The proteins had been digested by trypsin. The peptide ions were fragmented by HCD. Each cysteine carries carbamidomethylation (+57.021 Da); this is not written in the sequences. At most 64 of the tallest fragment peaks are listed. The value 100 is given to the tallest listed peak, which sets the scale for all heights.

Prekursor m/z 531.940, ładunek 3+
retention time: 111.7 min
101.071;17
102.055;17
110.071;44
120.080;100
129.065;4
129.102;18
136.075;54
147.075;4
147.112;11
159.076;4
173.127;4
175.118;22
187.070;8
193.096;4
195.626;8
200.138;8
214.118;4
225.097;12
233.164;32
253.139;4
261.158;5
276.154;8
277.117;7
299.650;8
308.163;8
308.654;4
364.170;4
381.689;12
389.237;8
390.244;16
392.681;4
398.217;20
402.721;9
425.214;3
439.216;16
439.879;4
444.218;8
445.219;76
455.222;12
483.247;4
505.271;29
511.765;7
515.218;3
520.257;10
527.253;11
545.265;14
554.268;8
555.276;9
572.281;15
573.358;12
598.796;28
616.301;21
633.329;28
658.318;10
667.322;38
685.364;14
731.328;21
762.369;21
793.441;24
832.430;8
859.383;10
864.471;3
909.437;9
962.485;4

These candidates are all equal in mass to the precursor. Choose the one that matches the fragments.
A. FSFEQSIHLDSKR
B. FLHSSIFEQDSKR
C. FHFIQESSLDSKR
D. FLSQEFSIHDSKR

Best fit: B
The counts of b and y ions that match are 6 for A, 20 for B, 7 for C and 8 for D.

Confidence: strong
Fragment matches: 101.071 [imm. Q]; 102.055 [imm. E]; 110.071 [imm. H]; 120.080 [imm. F]; 175.118 [y1]; 195.626 [y3^2]; 225.097 [int HS]; 233.164 [a2]; 253.139 [y4^2]; 261.158 [b2]; 277.117 [int FE]; 308.163 [y5-H2O^2]; 308.654 [y5-NH3^2]; 381.689 [y6^2]; 390.244 [y3]; 398.217 [b3]; 425.214 [int LHSS]; 445.219 [y11^3]; 455.222 [y7^2]; 505.271 [y4]; 511.765 [y8^2]; 545.265 [b9^2]; 554.268 [b5-H2O]; 555.276 [y9^2]; 572.281 [b5]; 598.796 [y10^2]; 616.301 [y5-NH3]; 633.329 [y5]; 658.318 [y11-H2O^2]; 667.322 [y11^2]; 685.364 [b6]; 762.369 [y6]; 832.430 [b7]; 909.437 [y7]